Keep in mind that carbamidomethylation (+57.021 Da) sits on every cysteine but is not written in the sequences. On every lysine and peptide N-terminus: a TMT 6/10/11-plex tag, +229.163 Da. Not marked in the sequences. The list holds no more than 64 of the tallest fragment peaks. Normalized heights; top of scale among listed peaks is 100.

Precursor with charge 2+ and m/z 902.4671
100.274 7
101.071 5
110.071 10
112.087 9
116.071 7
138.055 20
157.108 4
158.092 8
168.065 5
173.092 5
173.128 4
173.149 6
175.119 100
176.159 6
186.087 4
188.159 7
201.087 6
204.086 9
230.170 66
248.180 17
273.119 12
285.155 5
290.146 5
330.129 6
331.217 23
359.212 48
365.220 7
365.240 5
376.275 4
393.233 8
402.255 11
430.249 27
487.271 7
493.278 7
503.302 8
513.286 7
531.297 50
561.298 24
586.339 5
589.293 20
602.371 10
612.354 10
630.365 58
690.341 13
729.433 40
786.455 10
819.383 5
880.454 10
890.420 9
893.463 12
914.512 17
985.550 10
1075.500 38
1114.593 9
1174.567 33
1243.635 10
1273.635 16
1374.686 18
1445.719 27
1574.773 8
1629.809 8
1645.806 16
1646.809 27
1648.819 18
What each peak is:
- 175.12: y1
- 290.15: y2
- 561.30: y5
- 690.34: y6
- 819.38: y7
- 890.42: y8
- 1075.50: y10
- 1174.57: y11
- 1273.64: y12
- 1374.69: y13
- 1445.72: y14
- 359.21: b1
- 430.25: b2
- 531.30: b3
- 630.37: b4
- 729.43: b5
- 786.46: b6
- 914.51: b7
- 985.55: b8
- 1114.59: b9
- 1243.64: b10
- 1629.81: b14
- 157.11: y1-H2O
- 158.09: y1-NH3
- 273.12: y2-NH3
- 513.29: b3-H2O
- 612.35: b4-H2O
- 331.22: a1
- 402.26: a2
- 503.30: a3
- 602.37: a4
- 893.46: p-H2O++
- 173.09: internal AT
- 186.09: internal GQ
- 201.09: internal AE
- 285.16: internal VGQ
- 330.13: internal AEE
- 101.07: imm Q
- 112.09: imm R-NH3
- 230.17: intact tag
Sequence: EATVVGQAEEATVDR
Probability: 0.99
Molecular formula: C72[13C]4H127N20[15N]O29 | Theoretical neutral mass: 1802.9213 Da | Mass error: -0.9 ppm | Backbone bonds with an ion: 12 of 14 | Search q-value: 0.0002 | Protein's organism: Mus musculus | Observed mass: 1802.920 Da | Residues the ladder does not order: A11-V13

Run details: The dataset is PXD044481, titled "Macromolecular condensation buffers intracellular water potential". The sample derives from Mus musculus. Conditions of this sample: material: primary lung fibroblasts; tmt channels: control, hypoosmotic, hyperosmotic, low temperature, high temperature (duplicates) mixed in one run. Proteolysis: trypsin. Measured on Q Exactive (HCD).